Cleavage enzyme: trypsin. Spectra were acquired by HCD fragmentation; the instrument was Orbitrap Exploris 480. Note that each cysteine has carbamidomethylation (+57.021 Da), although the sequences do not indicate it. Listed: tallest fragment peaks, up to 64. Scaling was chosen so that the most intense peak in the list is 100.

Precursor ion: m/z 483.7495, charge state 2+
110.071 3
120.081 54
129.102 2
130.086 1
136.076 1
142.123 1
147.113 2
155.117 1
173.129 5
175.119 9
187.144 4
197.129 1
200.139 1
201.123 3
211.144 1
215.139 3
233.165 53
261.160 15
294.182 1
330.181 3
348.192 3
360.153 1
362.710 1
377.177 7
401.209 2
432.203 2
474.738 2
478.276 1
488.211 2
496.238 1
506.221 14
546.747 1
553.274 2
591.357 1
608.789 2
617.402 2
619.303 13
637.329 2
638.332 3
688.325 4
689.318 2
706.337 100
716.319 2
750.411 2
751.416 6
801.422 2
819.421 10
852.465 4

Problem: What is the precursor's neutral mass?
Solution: Subtract 1.00728 from the m/z and multiply the result by 2: 965.484 Da.

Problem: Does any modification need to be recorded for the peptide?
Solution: No modifications to list.

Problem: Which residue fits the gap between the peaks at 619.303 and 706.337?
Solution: A residue mass of 87.032, that of serine (S), matches the observed gap of 87.034.

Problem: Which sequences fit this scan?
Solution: FLSLESDR (confident, 99%)

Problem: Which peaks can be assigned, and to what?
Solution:
120.081: F immonium
173.129: int(LS-CO)
175.119: y1
201.123: int(LS)
233.165: a2
261.160: b2
330.181: b3-H2O
348.192: b3
360.153: y3-NH3
377.177: y3
401.209: y7-H2O^2
488.211: y4-H2O
506.221: y4
619.303: y5
688.325: y6-H2O
706.337: y6
819.421: y7